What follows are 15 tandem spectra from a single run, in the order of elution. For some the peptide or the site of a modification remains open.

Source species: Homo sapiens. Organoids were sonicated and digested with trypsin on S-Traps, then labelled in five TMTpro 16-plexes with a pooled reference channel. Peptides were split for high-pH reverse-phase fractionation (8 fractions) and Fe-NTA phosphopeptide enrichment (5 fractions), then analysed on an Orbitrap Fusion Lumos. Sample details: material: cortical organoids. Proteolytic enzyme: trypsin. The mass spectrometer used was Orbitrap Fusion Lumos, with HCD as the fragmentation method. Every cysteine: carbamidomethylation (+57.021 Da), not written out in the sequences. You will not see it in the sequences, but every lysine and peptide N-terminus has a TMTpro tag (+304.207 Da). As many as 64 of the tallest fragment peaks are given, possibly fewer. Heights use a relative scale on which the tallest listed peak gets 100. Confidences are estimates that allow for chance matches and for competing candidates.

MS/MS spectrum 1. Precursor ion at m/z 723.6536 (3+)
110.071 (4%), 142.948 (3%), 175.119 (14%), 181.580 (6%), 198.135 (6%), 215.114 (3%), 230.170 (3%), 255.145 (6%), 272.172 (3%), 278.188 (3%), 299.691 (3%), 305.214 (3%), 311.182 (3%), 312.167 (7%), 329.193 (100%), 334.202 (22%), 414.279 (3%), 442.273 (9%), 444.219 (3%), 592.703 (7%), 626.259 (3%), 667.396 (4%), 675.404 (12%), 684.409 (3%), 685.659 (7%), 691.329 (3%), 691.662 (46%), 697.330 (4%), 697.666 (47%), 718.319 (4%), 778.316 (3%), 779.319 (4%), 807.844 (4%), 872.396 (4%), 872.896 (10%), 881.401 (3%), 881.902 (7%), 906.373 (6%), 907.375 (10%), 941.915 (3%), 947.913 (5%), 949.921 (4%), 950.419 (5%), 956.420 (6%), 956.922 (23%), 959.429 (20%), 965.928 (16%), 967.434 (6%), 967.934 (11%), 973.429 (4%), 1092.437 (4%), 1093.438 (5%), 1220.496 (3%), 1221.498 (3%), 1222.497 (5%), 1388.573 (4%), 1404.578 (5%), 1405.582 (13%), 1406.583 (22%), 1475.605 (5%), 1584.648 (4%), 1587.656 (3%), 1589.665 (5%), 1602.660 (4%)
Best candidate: HRS[+79.9663]PSGAGEGASCSDGPR (99%)
Share of listed intensity explained: 37%; From protein: G protein-regulated inducer of neurite outgrowth 1 (GPRIN1, Q7Z2K8); Organism: Homo sapiens
Peak annotations: 110.07 imm H | 175.12 y1 | 255.15 y2-NH3 | 272.17 y2 | 299.69 b2(2+) | 305.21 cleaved tag | 311.18 y3-H2O | 312.17 y3-NH3 | 329.19 y3 | 334.20 b3-H3PO4(2+) | 414.28 a1 | 442.27 b1 | 444.22 y4 | 667.40 b3-H3PO4 | 778.32 y7 | 906.37 y9 | 1092.44 y11 | 1220.50 y13 | 1221.50 y13 iso1 | 1222.50 y13 iso2 | 1404.58 y15

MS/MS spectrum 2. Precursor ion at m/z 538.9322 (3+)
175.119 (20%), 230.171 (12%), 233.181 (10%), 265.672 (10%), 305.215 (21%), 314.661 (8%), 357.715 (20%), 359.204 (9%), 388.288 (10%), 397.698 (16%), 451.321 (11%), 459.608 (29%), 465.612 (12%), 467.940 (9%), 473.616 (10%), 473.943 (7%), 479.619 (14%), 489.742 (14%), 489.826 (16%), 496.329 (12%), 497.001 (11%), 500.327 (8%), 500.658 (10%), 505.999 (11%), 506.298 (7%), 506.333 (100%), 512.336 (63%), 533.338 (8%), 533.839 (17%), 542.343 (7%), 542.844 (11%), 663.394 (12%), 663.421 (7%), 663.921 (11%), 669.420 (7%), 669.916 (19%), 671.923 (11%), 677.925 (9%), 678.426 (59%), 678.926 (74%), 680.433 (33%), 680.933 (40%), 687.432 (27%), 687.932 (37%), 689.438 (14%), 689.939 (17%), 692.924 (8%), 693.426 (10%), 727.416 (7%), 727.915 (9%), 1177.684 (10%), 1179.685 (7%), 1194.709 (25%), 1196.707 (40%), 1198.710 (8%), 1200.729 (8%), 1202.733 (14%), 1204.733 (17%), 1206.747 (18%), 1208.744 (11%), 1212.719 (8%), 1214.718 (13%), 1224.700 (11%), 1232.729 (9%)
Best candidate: RS[+79.9663]PS[+79.9663]PPPTRR (60%); else RS[+79.9663]PSPPPT[+79.9663]RR (30%); else something else (10%)
These differ only in where the modification sits.
From protein: Serine/arginine repetitive matrix protein 1 (SRRM1, Q8IYB3); Organism: Homo sapiens
Peak annotations, assuming the first: 175.12 y1 | 265.67 b2-H3PO4(2+) | 305.22 cleaved tag | 314.66 b2(2+) | 397.70 b4-H3PO4(2+)

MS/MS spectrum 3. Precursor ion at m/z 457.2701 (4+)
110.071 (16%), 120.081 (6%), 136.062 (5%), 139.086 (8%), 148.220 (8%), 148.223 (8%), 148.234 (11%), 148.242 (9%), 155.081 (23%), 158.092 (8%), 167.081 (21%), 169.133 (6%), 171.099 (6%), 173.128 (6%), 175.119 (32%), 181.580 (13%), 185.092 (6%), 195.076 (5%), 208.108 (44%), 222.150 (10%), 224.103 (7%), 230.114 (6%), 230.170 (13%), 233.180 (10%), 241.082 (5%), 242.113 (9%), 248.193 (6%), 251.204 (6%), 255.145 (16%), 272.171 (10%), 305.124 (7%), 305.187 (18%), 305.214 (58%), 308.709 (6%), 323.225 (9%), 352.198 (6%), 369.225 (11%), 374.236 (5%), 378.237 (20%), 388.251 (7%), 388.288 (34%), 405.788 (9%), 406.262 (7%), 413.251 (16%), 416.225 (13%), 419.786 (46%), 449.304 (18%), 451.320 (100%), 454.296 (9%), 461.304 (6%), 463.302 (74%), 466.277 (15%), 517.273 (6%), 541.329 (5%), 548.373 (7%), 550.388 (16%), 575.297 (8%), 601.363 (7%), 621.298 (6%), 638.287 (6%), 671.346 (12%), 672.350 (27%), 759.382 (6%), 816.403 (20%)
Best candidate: TKSSS[+79.9663]PVK (65%); else TKS[+79.9663]SSPVK (20%); else TKSS[+79.9663]SPVK (15%)
These differ only in where the modification sits.
From protein: Microtubule-associated protein 1B (MAP1B, P46821); Organism: Homo sapiens
Peak annotations, assuming the first: 305.21 cleaved tag | 406.26 b1 | 419.79 b2(2+) | 451.32 y1 | 454.30 b3-H2O(2+) | 463.30 b3(2+) | 541.33 b5-H3PO4(2+) | 550.39 y2

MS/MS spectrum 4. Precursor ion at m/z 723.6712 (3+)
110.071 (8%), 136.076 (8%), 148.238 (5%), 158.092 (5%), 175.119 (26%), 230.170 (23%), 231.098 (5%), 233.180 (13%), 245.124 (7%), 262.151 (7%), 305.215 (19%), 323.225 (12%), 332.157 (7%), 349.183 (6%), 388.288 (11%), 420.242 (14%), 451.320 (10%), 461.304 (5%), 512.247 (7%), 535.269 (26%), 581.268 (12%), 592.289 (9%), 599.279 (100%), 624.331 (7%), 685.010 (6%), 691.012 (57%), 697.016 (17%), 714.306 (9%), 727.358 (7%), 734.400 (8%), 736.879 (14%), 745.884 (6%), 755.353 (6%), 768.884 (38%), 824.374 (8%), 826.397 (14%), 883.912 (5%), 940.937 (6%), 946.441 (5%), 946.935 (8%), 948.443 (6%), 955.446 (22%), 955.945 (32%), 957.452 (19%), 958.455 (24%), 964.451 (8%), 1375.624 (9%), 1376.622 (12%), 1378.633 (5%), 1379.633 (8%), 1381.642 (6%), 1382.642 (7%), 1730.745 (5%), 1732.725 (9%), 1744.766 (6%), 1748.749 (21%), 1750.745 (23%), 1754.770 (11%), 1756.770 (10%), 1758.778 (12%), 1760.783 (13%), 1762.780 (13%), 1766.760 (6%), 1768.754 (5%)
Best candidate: DDGYS[+79.9663]TKDSYSSR (98%)
Share of listed intensity explained: 49%
Peak annotations: 136.08 imm Y | 158.09 y1-NH3 | 175.12 y1 | 245.12 y2-NH3 | 262.15 y2 | 305.22 cleaved tag | 332.16 y3-NH3 | 349.18 y3 | 420.24 b1 | 512.25 y4 | 535.27 b2 | 581.27 y5-H2O | 592.29 b3 | 599.28 y5 | 624.33 y8(2+) | 691.01 prec-H3PO4(3+) | 714.31 y6 | 727.36 a4 | 736.88 b8-H3PO4(2+) | 755.35 b4 | 768.88 y11-H3PO4(2+) | 824.37 b5-H3PO4 | 826.40 y12-H3PO4(2+) | 1732.73 y12-NH3

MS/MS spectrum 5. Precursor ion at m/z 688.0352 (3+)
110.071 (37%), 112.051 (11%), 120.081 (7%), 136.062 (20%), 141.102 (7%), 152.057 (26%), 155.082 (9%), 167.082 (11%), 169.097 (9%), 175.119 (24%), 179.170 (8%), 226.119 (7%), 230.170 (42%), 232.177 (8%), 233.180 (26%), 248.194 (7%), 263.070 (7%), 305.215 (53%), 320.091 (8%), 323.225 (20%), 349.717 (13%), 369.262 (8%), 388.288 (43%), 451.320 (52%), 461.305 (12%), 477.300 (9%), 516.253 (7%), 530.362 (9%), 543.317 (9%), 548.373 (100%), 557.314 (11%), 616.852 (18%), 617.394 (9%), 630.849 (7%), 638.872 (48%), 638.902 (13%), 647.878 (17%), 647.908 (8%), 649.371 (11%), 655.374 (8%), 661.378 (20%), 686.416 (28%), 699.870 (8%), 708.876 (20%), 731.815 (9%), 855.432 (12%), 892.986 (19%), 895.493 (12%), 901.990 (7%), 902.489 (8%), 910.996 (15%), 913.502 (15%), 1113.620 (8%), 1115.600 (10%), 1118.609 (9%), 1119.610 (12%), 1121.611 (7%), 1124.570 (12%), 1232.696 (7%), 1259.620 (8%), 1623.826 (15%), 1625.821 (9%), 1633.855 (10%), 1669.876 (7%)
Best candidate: KSECFSS[+79.9663]PK (90%); else KSECFS[+79.9663]SPK (5%)
These differ only in where the modification sits.
Share of listed intensity explained: 29%; From protein: ORC ubiquitin ligase 1 (OBI1, Q5W0B1); Organism: Homo sapiens
Peak annotations, assuming the first: 120.08 imm F | 305.22 cleaved tag | 369.26 b1(2+) | 451.32 y1 | 477.30 b3(2+) | 530.36 y2-H2O | 548.37 y2 | 557.31 b4(2+) | 617.39 y3-H3PO4 | 630.85 b5(2+) | 655.37 prec-H3PO4(3+) | 708.88 b7-H3PO4(2+) | 1113.62 b4

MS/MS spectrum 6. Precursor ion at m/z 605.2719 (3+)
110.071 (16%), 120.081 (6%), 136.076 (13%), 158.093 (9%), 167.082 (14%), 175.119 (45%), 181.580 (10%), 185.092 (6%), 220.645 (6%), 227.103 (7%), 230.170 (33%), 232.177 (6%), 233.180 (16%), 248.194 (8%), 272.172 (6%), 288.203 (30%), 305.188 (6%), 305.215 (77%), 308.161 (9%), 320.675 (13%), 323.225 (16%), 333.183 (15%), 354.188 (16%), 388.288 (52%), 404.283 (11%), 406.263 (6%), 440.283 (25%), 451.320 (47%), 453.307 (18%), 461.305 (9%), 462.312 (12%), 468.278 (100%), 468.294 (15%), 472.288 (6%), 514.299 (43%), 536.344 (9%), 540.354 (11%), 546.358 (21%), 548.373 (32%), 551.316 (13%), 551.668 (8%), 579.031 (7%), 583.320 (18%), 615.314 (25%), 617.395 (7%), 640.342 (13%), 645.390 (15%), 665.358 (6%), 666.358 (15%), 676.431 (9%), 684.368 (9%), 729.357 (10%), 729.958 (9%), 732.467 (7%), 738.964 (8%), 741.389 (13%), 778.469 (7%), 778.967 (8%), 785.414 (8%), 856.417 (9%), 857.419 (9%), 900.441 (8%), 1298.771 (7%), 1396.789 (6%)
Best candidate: YM[+15.9949]NSDTTS[+79.9663]PELR (95%)
Share of listed intensity explained: 42%; From protein: Paired amphipathic helix protein Sin3a (SIN3A, Q96ST3); Organism: Homo sapiens
Peak annotations: 136.08 imm Y | 158.09 y1-NH3 | 175.12 y1 | 288.20 y2 | 305.22 cleaved tag | 440.28 a1 | 468.28 b1 | 514.30 y4 | 551.32 b2-CH4SO | 583.32 y5-H3PO4 | 615.31 b2 | 665.36 b3-CH4SO | 684.37 y6-H3PO4 | 729.36 b3 | 785.41 y7-H3PO4 | 900.44 y8-H3PO4

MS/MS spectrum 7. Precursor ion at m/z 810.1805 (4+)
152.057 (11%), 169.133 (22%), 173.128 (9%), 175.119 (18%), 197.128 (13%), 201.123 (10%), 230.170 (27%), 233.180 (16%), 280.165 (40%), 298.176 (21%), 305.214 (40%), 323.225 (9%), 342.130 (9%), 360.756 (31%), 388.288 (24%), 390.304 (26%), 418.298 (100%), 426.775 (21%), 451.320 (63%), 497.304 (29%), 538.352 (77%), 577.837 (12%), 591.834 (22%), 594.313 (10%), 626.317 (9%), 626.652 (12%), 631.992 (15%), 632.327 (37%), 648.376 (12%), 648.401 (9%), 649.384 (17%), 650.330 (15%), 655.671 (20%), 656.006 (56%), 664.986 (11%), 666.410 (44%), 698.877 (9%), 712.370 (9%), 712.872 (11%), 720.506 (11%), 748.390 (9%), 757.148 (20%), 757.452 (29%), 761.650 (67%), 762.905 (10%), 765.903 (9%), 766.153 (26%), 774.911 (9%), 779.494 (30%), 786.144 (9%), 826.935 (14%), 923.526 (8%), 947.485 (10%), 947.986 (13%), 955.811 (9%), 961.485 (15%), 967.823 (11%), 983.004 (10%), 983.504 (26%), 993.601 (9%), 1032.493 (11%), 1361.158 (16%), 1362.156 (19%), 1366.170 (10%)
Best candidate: IPQNPS[+79.9663]PHTHQQQNAPVTVIQSK (85%); else something else (15%)
Share of listed intensity explained: 40%; From protein: AT-rich interactive domain-containing protein 2 (ARID2, Q68CP9); Organism: Homo sapiens
Peak annotations: 280.17 PVT-H2O internal | 298.18 PVT internal | 305.21 cleaved tag | 390.30 a1 | 418.30 b1 | 451.32 y1 | 538.35 y2 | 648.40 y3-H2O | 649.38 y3-NH3 | 666.41 y3 | 757.45 b4 | 779.49 y4 | 923.53 b6-H3PO4 | 947.49 b14-H3PO4(2+) | 947.99 b14-H3PO4(2+) iso1 | 983.00 b15-H3PO4(2+)

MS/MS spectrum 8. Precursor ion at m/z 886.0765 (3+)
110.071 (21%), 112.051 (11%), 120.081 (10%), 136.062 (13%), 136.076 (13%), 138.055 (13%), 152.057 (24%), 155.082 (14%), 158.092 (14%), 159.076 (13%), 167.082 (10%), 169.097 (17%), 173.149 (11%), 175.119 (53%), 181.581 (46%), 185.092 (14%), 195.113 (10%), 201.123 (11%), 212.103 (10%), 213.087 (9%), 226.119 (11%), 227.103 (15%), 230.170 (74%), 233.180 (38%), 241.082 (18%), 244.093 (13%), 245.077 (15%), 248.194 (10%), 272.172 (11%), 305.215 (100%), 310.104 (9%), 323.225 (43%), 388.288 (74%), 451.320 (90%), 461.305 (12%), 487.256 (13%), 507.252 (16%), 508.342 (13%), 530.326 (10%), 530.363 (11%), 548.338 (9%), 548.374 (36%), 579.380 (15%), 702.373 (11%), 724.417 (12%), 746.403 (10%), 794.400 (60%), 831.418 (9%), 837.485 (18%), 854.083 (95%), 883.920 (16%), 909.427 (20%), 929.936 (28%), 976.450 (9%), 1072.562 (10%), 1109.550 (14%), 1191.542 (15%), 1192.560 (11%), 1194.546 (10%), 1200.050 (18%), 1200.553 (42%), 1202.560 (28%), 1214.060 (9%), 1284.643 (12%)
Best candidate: GVS[+79.9663]GDRDENSFSLNSSISSSAR (65%); else GVSGDRDENSFS[+79.9663]LNSSISSSAR (15%); else GVSGDRDENS[+79.9663]FSLNSSISSSAR (5%)
These differ only in where the modification sits.
From protein: Microtubule-associated protein 2 (MAP2, P11137); Organism: Homo sapiens
Peak annotations, assuming the first: 120.08 imm F | 158.09 y1-NH3 | 175.12 y1 | 305.22 cleaved tag | 461.31 b2 | 487.26 b7-H3PO4(2+) | 507.25 y5 | 530.33 b3-H3PO4 | 702.37 b5-H3PO4 | 794.40 y8 | 1192.56 b21-H3PO4(2+)

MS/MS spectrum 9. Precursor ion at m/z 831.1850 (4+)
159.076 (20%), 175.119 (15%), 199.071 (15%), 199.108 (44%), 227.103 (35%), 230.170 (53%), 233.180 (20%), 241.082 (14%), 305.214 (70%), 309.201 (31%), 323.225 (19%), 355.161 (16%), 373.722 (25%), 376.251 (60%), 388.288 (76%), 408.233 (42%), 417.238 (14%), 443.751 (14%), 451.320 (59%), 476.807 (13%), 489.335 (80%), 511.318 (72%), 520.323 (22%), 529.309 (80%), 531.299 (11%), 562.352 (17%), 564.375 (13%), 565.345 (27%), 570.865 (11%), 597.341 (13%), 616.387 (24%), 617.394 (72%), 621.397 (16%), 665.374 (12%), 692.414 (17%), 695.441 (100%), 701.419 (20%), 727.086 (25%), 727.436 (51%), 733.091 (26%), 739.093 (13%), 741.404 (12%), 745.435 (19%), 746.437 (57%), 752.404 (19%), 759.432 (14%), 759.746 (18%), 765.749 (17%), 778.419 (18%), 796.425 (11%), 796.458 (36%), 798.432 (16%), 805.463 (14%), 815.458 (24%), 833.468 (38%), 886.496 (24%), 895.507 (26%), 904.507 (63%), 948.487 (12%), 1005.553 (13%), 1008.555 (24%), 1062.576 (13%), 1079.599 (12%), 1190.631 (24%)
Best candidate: ALQESATGQPEPTSS[+79.9663]PDNKPFK (75%); else ALQESATGQPEPTS[+79.9663]SPDNKPFK (20%)
These differ only in where the modification sits.
From protein: Zinc finger homeobox protein 3 (ZFHX3, Q15911); Organism: Homo sapiens
Peak annotations, assuming the first: 305.21 cleaved tag | 355.16 QPE internal | 376.25 b1 | 451.32 y1 | 489.34 b2 | 564.38 y4(2+) | 617.39 b3 | 621.40 y5(2+) | 695.44 y3 | 727.44 y7(2+) | 746.44 b4 | 759.43 PDNK internal | 805.46 y9-H3PO4(2+) | 815.46 b5-H2O | 833.47 b5 | 886.50 b6-H2O | 904.51 b6 | 1005.55 b7 | 1062.58 b8 | 1190.63 b9

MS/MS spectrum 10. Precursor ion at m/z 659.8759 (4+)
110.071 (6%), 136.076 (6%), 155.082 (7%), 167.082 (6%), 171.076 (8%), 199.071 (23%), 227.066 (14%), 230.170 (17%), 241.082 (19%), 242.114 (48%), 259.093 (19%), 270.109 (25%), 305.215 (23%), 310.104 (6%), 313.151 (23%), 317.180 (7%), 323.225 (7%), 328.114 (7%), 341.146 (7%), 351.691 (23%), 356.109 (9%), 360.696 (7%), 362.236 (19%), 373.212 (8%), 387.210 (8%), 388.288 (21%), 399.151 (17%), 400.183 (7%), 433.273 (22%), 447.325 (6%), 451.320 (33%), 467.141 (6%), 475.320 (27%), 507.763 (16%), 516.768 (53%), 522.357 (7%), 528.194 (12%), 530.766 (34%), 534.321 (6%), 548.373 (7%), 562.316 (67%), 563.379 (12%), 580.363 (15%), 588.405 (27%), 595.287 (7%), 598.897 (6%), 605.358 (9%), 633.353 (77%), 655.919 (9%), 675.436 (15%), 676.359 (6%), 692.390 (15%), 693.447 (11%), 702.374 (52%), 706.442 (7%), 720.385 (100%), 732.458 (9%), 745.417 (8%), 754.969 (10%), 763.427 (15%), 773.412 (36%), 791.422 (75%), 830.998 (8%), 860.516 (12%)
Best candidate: GLLSGQTS[+79.9663]PTNAKLEK (85%); else GLLSGQT[+79.9663]SPTNAKLEK (15%)
These differ only in where the modification sits.
Share of listed intensity explained: 20%; From protein: BLOC-1-related complex subunit 5 (BORCS5, Q969J3); Organism: Homo sapiens
Peak annotations, assuming the first: 305.22 cleaved tag | 362.24 b1 | 447.33 a2 | 451.32 y1 | 475.32 b2 | 563.38 y4(2+) | 580.36 y2 | 588.41 b3 | 598.90 y5(2+) | 655.92 y6(2+) | 675.44 b4 | 693.45 y3 | 706.44 y7(2+) | 732.46 b5 | 754.97 y8(2+) | 860.52 b6

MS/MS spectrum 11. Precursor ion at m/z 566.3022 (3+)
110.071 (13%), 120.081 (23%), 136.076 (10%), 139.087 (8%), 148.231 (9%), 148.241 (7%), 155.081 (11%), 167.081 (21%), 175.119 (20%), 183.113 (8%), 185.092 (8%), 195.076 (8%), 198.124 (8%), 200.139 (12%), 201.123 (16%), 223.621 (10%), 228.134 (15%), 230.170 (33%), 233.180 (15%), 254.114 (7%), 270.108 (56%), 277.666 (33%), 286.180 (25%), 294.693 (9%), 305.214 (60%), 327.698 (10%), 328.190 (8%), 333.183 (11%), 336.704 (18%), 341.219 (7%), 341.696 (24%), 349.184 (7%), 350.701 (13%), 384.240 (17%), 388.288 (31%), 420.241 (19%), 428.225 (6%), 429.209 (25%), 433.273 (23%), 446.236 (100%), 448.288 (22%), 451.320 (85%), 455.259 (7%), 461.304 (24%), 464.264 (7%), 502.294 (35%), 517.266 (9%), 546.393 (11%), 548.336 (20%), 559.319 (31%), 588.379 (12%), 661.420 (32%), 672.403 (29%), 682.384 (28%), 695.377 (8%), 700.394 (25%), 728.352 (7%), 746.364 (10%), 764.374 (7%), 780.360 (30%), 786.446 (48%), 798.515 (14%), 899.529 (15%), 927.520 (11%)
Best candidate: QS[+79.9663]PTLNLLPSSR (99%)
Share of listed intensity explained: 40%; From protein: Ubinuclein-2 (UBN2, Q6ZU65); Organism: Homo sapiens
Peak annotations: 175.12 y1 | 223.62 y4(2+) | 305.21 cleaved tag | 327.70 y6-H2O(2+) | 328.19 y6-NH3(2+) | 336.70 y6(2+) | 341.22 LNL internal | 349.18 y3 | 428.23 y4-H2O | 429.21 y4-NH3 | 433.27 b1 | 446.24 y4 | 502.29 b2-H3PO4 | 559.32 y5 | 672.40 y6 | 700.39 b4-H3PO4 | 780.36 b4-H2O | 786.45 y7 | 899.53 y8 | 927.52 b6-H3PO4

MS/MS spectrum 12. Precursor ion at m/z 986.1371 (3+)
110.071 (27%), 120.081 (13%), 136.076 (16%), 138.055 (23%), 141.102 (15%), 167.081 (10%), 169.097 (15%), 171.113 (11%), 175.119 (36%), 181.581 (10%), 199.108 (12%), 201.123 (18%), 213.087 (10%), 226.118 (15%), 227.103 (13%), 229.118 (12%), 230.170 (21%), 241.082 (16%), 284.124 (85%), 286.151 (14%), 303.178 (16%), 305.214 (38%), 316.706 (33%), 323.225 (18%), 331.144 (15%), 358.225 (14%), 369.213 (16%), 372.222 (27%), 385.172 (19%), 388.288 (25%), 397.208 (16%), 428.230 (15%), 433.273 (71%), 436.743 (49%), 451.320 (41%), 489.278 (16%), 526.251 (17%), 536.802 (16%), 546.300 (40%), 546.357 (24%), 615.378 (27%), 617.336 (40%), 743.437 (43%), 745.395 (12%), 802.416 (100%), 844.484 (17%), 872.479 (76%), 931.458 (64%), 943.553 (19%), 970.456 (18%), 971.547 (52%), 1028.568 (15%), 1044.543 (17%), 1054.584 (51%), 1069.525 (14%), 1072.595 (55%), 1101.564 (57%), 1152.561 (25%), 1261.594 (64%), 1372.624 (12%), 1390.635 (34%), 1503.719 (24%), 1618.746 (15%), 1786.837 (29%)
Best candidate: QLS[+79.9663]QEVTPADLECGLEGQAGSVQR (99%)
Share of listed intensity explained: 71%; From protein: Uncharacterized protein KIAA1671 (KIAA1671, Q9BY89); Organism: Homo sapiens
Peak annotations: 141.10 PA-CO internal | 169.10 PA internal | 171.11 GL internal | 175.12 y1 | 199.11 TP internal | 201.12 VT internal | 229.12 EV internal | 284.12 PAD internal | 286.15 y2-NH3 | 303.18 y2 | 305.21 cleaved tag | 331.14 CGL internal | 369.21 VTPA internal | 385.17 TPAD internal | 397.21 PADL internal | 433.27 b1 | 489.28 y4 | 526.25 PADLE internal | 546.30 y5 | 546.36 b2 | 615.38 b3-H3PO4 | 617.34 y6 | 743.44 b4-H3PO4 | 745.40 y7 | 802.42 y8 | 872.48 b5-H3PO4 | 931.46 y9 | 970.46 b5 | 971.55 b6-H3PO4 | 1044.54 y10 | 1069.53 b6 | 1072.60 b7-H3PO4 | 1101.56 y11 | 1152.56 b7-H2O | 1261.59 y12 | 1372.62 y13-H2O | 1390.64 y13 | 1503.72 y14 | 1618.75 y15 | 1786.84 y17

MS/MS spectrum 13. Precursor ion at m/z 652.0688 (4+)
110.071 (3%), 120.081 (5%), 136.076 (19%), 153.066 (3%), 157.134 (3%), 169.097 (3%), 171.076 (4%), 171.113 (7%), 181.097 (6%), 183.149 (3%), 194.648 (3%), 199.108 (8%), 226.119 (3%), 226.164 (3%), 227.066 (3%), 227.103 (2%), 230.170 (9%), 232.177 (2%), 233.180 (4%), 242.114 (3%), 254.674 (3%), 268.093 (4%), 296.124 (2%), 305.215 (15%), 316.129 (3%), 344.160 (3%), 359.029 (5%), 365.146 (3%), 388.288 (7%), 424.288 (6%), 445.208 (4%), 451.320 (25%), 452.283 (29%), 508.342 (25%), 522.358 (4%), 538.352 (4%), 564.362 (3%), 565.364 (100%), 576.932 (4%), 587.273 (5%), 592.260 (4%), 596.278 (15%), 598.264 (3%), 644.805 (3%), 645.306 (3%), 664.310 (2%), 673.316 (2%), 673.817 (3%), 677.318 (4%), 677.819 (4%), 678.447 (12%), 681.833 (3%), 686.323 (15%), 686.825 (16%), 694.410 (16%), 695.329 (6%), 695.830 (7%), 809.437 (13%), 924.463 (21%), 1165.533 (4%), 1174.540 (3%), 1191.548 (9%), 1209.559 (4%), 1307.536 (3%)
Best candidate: FLEDDTS[+79.9663]DPTYTSALGGK (60%); else FLEDDT[+79.9663]SDPTYTSALGGK (25%); else something else (15%)
These differ only in where the modification sits.
From protein: Ephrin type-B receptor 2 (EPHB2, P29323); Organism: Homo sapiens
Peak annotations, assuming the first: 120.08 imm F | 136.08 imm Y | 171.11 LG internal | 181.10 PT-H2O internal | 199.11 PT internal | 226.16 y1(2+) | 254.67 y2(2+) | 305.22 cleaved tag | 424.29 a1 | 451.32 y1 | 452.28 b1 | 508.34 y2 | 565.36 b2 | 678.45 y4 | 694.41 b3 | 809.44 b4 | 924.46 b5 | 1209.56 b8-H3PO4 | 1307.54 b8

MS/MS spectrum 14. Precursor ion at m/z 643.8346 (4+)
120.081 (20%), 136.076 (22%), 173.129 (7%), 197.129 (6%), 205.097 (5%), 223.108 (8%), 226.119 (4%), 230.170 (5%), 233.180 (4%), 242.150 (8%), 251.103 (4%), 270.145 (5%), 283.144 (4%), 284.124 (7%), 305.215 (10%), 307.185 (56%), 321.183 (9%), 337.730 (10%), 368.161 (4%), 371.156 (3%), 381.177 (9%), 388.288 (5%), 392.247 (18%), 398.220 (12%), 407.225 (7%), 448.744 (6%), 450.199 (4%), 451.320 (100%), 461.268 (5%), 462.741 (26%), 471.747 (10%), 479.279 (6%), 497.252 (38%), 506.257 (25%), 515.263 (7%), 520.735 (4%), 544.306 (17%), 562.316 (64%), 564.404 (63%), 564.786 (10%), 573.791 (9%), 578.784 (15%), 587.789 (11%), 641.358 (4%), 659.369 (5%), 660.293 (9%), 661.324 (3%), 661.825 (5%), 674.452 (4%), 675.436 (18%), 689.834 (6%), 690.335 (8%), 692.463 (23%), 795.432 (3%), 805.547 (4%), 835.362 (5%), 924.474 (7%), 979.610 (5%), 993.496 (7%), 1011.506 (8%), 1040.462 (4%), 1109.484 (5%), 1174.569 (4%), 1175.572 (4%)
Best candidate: SST[+79.9663]PPGESYFGVSSLQLK (95%)
Share of listed intensity explained: 53%; From protein: Serine/arginine repetitive matrix protein 2 (SRRM2, Q9UQ35); Organism: Homo sapiens
Peak annotations: 120.08 imm F | 136.08 imm Y | 205.10 FG internal | 223.11 SY-CO internal | 242.15 LQ internal | 251.10 SY internal | 284.12 PGE internal | 305.22 cleaved tag | 368.16 YFG internal | 371.16 PGES internal | 381.18 PPGE internal | 392.25 b1 | 451.32 y1 | 461.27 b2-H2O | 479.28 b2 | 562.32 b3-H3PO4 | 564.40 y2 | 659.37 b4-H3PO4 | 660.29 b3 | 674.45 y3-H2O | 675.44 y3-NH3 | 692.46 y3 | 805.55 y4 | 979.61 y6 | 1040.46 b7 | 1109.48 b8-H2O

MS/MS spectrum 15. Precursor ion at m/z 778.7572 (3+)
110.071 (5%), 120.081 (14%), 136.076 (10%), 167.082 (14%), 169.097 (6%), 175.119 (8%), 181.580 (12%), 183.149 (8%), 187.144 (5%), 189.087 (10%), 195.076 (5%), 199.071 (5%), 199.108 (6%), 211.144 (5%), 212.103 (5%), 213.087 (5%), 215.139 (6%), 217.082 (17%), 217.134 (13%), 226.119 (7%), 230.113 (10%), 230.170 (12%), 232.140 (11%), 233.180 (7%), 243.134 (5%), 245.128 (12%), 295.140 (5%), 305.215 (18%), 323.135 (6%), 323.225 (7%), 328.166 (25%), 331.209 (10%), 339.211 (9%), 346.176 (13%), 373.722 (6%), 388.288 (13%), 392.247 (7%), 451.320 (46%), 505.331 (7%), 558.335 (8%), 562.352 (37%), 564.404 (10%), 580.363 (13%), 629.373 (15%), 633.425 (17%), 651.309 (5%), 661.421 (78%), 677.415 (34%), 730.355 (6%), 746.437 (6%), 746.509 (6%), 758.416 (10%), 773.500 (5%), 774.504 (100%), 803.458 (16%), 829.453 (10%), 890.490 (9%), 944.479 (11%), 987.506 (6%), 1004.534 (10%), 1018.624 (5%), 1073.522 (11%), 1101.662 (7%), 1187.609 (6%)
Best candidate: SLGVLPFTLNSGS[+79.9663]PEK (99%)
Share of listed intensity explained: 64%; From protein: Condensin-2 complex subunit D3 (NCAPD3, P42695); Organism: Homo sapiens
Peak annotations: 120.08 imm F | 183.15 LP-CO internal | 187.14 TL-CO internal | 211.14 LP internal | 215.14 TL internal | 217.13 PF-CO internal | 245.13 PF internal | 305.22 cleaved tag | 328.17 PFT-H2O internal | 339.21 y3(2+) | 346.18 PFT internal | 373.72 y4-H3PO4(2+) | 392.25 b1 | 451.32 y1 | 505.33 b2 | 562.35 b3 | 580.36 y2 | 633.43 a4 | 661.42 b4 | 677.42 y3 | 746.44 y4-H3PO4 | 746.51 a5 | 774.50 b5 | 803.46 y5-H3PO4 | 890.49 y6-H3PO4 | 1004.53 y7-H3PO4 | 1018.62 b7 | 1101.66 b8-H2O